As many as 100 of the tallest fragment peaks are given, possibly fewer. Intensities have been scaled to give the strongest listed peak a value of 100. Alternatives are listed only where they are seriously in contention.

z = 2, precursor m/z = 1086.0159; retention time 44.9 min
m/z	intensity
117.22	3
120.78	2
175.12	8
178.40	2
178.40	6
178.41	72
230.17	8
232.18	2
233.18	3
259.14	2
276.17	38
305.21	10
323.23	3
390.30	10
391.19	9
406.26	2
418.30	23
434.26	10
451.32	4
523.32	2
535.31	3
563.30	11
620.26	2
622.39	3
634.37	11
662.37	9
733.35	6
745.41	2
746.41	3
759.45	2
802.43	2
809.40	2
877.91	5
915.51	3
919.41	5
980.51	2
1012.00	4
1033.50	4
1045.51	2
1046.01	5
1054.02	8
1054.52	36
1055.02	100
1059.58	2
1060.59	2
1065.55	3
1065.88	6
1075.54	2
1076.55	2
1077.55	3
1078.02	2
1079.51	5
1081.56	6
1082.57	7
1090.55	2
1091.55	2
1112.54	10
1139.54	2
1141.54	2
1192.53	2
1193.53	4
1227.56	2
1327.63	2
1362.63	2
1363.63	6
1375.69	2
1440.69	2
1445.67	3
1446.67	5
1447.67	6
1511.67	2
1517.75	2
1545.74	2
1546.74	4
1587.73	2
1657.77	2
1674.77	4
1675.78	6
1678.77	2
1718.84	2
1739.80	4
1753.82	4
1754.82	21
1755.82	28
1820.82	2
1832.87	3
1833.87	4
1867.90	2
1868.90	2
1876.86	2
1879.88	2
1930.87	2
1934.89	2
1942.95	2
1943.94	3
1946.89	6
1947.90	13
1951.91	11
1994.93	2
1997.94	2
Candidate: (tmtpro)-EEVM(ox)GLC(cam)IGELNDDTR, 99%
Elemental formula: C82[13C]7H148N22[15N]2O34S2
Monoisotopic mass: 2170.0207 Da
Share of listed intensity explained: 23%
Backbone bonds with an ion: 12 of 15
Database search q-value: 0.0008
Species: Homo sapiens
Order not fixed by the main ion series: G5-L6, G9-E10, N12-D13
Peak annotations:
y1+	175.12
y2+	276.17
y3+	391.19
y5+	620.26
y6+	733.35
y8+	919.41
y10+	1192.53
y12+	1362.63
b1+	434.26
b2+	563.30
b3+	662.37
b4+	809.40
b7+	1139.54
y2-NH3+	259.14
y13-CH4SO+	1445.67
b4-CH4SO+	745.41
b5-CH4SO+	802.43
b6-CH4SO+	915.51
b7-CH4SO+	1075.54
a1+	406.26
a2+	535.31
a3+	634.37
precursor-CH4SO++	1054.02
intact tag	305.21
b7-CH4SO+ 13C	1076.55
b7-CH4SO+ 13C2	1077.55

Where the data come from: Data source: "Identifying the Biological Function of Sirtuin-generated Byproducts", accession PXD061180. Origin (species): Homo sapiens. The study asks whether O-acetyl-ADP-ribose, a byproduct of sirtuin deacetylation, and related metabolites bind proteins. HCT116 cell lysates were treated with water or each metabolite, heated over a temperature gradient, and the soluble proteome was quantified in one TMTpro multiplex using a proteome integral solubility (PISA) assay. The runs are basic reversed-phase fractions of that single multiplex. Recorded for this sample: strain: HCT116; material: cell lysate; extract: soluble fraction after 48-58 °C heat gradient; multiplexed treatments: water control, O-acetyl-ADP-ribose, ADP-ribose, nicotinamide, NAD, AMP (1 mM each). Enzymatic digestion was performed using trypsin. How were the spectra acquired? On Orbitrap Fusion Lumos, using HCD.